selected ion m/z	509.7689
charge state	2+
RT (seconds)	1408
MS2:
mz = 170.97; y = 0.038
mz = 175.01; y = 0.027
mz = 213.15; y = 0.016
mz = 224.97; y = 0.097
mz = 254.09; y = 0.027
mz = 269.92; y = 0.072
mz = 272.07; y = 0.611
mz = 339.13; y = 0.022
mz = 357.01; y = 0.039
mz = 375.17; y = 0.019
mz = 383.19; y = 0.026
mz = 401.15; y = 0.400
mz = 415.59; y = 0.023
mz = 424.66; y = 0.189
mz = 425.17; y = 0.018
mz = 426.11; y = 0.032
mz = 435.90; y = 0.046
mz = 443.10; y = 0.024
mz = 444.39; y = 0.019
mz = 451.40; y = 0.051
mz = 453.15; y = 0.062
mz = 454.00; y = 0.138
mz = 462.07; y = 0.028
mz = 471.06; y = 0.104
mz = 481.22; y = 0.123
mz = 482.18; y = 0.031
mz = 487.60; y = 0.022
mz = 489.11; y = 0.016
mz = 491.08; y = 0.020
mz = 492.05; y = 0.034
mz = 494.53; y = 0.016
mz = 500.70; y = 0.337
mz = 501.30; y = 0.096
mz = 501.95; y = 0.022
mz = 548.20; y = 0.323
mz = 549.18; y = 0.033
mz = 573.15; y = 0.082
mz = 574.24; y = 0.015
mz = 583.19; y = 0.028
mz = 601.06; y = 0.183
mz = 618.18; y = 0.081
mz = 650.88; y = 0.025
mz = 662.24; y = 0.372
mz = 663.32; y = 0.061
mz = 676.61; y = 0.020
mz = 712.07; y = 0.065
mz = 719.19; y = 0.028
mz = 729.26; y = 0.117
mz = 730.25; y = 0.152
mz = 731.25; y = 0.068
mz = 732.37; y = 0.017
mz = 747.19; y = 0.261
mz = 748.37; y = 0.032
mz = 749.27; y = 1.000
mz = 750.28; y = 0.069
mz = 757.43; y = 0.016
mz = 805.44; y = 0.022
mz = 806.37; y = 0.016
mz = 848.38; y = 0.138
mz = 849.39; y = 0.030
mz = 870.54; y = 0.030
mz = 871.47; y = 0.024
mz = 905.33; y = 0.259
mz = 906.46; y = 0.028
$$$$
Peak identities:
- 170.97: b2
- 175.01: y1
- 254.09: y2-H2O
- 272.07: y2
- 339.13: b4-H2O
- 357.01: b4
- 383.19: y3-H2O
- 401.15: y3
- 424.66: y7(2+)
- 471.06: b5
- 500.70: prec-H2O(2+)
- 548.20: y4
- 549.18: y4 13C
- 618.18: b6
- 662.24: y5
- 663.32: y5 13C
- 729.26: b7-H2O
- 730.25: b7-NH3
- 747.19: b7
- 748.37: b7 13C
- 749.27: y6
- 750.28: y6 13C
- 848.38: y7
- 849.39: y7 13C
- 905.33: y8
- 906.46: y8 13C
Call: IGVSNFEPR
Match probability: 0.99
Modifications: none
Matched intensity: 74%
Bond coverage: 8 of 8
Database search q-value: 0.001
Order not fixed by the main ion series: none

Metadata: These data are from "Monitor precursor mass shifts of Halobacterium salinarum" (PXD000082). Organisms in this study: Halobacterium salinarum and Homo sapiens. The study monitors systematic precursor mass shifts in high-resolution LC-MS/MS proteomics data, using tryptic digests of Halobacterium salinarum NRC-1 lysates, including a gas vesicle-depleted lysate, and human lung adenocarcinoma cell line lysates. This run is a gas vesicle-depleted lysate of H. salinarum NRC-1. Recorded for this sample: strain: NRC-1; material: gas vesicle-depleted cell lysate; medium: complex Halobacterium medium with trace metals (CM+). Peptides were generated by digestion with trypsin. Setup: LTQ Orbitrap, CID. Expect fragment mass errors of up to 0.5 m/z.